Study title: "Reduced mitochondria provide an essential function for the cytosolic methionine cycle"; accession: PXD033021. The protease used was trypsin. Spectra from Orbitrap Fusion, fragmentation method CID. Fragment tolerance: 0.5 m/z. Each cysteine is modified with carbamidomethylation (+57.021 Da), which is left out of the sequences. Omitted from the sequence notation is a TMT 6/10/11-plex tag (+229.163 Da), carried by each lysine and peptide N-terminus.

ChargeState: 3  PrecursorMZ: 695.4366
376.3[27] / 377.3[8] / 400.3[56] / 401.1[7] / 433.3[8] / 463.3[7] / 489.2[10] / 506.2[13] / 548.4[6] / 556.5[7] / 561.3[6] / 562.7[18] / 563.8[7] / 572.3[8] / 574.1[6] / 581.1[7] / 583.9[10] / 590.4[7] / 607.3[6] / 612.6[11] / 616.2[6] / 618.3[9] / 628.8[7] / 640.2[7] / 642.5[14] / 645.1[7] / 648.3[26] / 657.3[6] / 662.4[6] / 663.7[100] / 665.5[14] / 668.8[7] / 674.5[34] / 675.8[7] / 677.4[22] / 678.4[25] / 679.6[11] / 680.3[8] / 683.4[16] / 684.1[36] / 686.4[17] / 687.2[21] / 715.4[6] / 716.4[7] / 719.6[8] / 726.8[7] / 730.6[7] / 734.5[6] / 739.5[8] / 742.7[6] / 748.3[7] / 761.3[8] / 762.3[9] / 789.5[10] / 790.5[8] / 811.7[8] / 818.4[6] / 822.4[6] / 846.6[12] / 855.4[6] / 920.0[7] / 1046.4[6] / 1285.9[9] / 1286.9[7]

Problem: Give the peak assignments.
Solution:
m/z 376.3: y1+
m/z 489.2: y2+
m/z 590.4: y3+
m/z 677.4: y4+
m/z 1285.9: y10+
m/z 400.3: b3++
m/z 506.2: b5++
m/z 562.7: b6++
m/z 612.6: b7++
m/z 648.3: b8++
m/z 572.3: y3-H2O+
m/z 789.5: b11-H2O++
m/z 377.3: y1+ isotope
m/z 1286.9: y10+ isotope

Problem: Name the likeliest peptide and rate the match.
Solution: KPDPDIVALSTLK - 99%